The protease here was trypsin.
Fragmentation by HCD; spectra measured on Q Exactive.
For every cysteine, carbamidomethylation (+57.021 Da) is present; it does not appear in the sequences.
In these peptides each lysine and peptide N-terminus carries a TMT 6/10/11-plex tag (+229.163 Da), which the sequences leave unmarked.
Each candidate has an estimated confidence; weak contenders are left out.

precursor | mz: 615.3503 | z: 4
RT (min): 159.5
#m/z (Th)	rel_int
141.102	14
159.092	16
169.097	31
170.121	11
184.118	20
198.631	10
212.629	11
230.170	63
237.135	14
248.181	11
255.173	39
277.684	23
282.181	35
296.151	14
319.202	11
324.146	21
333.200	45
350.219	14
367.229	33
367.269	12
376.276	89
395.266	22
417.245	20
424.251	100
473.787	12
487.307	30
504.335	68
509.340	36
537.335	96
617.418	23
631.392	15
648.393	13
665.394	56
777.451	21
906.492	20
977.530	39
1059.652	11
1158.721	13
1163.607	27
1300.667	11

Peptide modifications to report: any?
No, there is none to report.

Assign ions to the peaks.
376.276  y1 +K
504.335  y2 +Q
617.418  y3 +L
777.451  y4 +C
906.492  y5 +E
977.530  y6 +A
1163.607  y7 +W
1300.667  y8 +H
367.229  b1 +H
184.118  b1++
424.251  b2 +G
212.629  b2++
537.335  b3 +L
665.394  b4 +Q
333.200  b4++
417.245  b6++ +PA
473.787  b7++ +L
1059.652  b8 +L
1158.721  b9 +V
648.393  b10++ +H
487.307  y2-NH3
509.340  a3
141.102  internal PA-CO
169.097  internal PA
237.135  internal VH
282.181  internal PAL
296.151  internal HW-CO
324.146  internal HW
350.219  internal LVH
395.266  internal PALL
631.392  internal PALLVH
159.092  imm. W
230.170  cleaved tag

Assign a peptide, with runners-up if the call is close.
HGLQPALLVHWAECLQK - high, 99%

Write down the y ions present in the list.
y1, y2, y3, y4, y5, y6, y7 and y8.

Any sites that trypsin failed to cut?
Zero missed sites.

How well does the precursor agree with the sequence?
The calculated value is m/z 615.3503, and the resulting error is 0.0 ppm.